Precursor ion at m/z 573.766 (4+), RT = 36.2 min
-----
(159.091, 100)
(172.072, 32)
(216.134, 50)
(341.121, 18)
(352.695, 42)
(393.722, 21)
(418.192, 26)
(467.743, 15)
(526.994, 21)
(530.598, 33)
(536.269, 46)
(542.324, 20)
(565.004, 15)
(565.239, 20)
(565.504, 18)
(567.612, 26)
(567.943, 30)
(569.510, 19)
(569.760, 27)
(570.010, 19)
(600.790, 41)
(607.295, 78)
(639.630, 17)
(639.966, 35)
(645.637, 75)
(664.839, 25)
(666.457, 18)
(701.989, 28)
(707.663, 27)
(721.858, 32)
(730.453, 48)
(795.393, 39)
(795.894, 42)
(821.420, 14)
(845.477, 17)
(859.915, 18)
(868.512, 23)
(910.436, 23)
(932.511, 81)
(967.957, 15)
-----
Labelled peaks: 352.695 = y5(2+), 467.743 = y7(2+) +TE, 536.269 = y8(2+) +H, 600.790 = y9(2+) +E, 664.839 = y10(2+) +K, 721.858 = y11(2+) +N, 795.393 = y12(2+) +F, 530.598 = y12(3+), 859.915 = y13(2+) +E, 910.436 = y14(2+) +T, 607.295 = y14(3+), 967.957 = y15(2+) +D, 645.637 = y15(3+), 707.663 = y16(3+) +W, 172.072 = b2 +GN, 341.121 = b3-17, 569.510 = precursor-17(4+), 159.091 = immonium W, 569.760 = precursor-17(4+) iso1, 570.010 = precursor-17(4+) iso2, 795.894 = y12(2+) iso1
Likeliest peptide: GNWDTEFNKEHTEERPFR
Posterior probability: 0.99
Elemental formula: C100H142N30O33
Explained intensity: 59%
Bonds covered: 11 of 17
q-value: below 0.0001
Likely co-fragmented peptide: SKSDPIM[Oxidation]LLK (2+), giving 216.134 = b2, 418.192 = b4, 730.453 = y6, 845.477 = y7, 932.511 = y8

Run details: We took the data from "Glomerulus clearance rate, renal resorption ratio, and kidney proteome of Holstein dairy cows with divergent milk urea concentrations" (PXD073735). The sample analysed here came from Bos taurus. Experimental condition: strain: German Holstein; material: kidney cortex and medulla; medium: total mixed ration, 15% crude protein. Enzyme used for proteolysis: trypsin. Instrument | Q Exactive HF.